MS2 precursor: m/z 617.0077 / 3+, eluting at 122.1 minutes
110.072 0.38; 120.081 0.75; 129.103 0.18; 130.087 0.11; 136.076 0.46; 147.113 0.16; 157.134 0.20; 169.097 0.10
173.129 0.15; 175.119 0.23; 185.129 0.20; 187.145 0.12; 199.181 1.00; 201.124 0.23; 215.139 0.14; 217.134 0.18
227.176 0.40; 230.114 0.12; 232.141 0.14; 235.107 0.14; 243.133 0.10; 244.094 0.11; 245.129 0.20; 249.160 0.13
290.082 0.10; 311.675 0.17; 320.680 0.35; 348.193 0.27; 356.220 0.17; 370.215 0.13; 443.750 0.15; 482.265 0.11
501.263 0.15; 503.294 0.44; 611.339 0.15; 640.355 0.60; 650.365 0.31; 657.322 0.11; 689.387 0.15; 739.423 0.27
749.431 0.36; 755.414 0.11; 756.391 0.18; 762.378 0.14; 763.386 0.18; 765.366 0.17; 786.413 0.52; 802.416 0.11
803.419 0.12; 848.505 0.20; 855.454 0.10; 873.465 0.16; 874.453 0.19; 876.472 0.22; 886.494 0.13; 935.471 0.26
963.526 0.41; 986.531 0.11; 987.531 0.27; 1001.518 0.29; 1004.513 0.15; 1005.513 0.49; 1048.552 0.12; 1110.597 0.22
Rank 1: APIRPDVVN(deam)FVHTNLR
ID confidence: confident, 99%
Calculated monoisotopic mass: 1848.0006 Da; Error: +0.4 ppm; Explained intensity: 40%; Cleavages seen: 9 of 15; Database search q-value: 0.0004; Order not fixed by the main ion series: A1-P2, I3-D6, T13-L15
Fragment matches:
110.072 0.38 [imm(H)]; 120.081 0.75 [imm(F)]; 129.103 0.18 [none]; 130.087 0.11 [none]; 136.076 0.46 [none]; 147.113 0.16 [none]; 157.134 0.20 [none]; 169.097 0.10 [b2]
173.129 0.15 [none]; 175.119 0.23 [y1]; 185.129 0.20 [none]; 187.145 0.12 [none]; 199.181 1.00 [none]; 201.124 0.23 [none]; 215.139 0.14 [none]; 217.134 0.18 [none]
227.176 0.40 [none]; 230.114 0.12 [none]; 232.141 0.14 [none]; 235.107 0.14 [none]; 243.133 0.10 [none]; 244.094 0.11 [none]; 245.129 0.20 [none]; 249.160 0.13 [none]
290.082 0.10 [none]; 311.675 0.17 [y5-H2O²⁺]; 320.680 0.35 [y5²⁺]; 348.193 0.27 [none]; 356.220 0.17 [none]; 370.215 0.13 [y6²⁺]; 443.750 0.15 [y7²⁺]; 482.265 0.11 [b9²⁺]
501.263 0.15 [y8²⁺]; 503.294 0.44 [y4]; 611.339 0.15 [parent-NH3³⁺]; 640.355 0.60 [y5]; 650.365 0.31 [b6]; 657.322 0.11 [none]; 689.387 0.15 [none]; 739.423 0.27 [y6]
749.431 0.36 [b7]; 755.414 0.11 [none]; 756.391 0.18 [none]; 762.378 0.14 [none]; 763.386 0.18 [none]; 765.366 0.17 [none]; 786.413 0.52 [none]; 802.416 0.11 [none]
803.419 0.12 [none]; 848.505 0.20 [b8]; 855.454 0.10 [none]; 873.465 0.16 [none]; 874.453 0.19 [none]; 876.472 0.22 [none]; 886.494 0.13 [y7]; 935.471 0.26 [none]
963.526 0.41 [b9]; 986.531 0.11 [none]; 987.531 0.27 [none]; 1001.518 0.29 [y8]; 1004.513 0.15 [none]; 1005.513 0.49 [none]; 1048.552 0.12 [none]; 1110.597 0.22 [b10]

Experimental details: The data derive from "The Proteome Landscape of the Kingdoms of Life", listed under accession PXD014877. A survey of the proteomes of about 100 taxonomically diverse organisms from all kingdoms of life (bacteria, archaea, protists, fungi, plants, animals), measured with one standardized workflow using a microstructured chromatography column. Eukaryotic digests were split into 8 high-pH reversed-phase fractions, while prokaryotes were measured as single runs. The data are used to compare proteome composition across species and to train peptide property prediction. Sample conditions: organism: Gallus gallus; fraction: high-pH fraction 7. Proteins were digested with trypsin. Tandem mass spectra were obtained on Q Exactive by means of HCD fragmentation.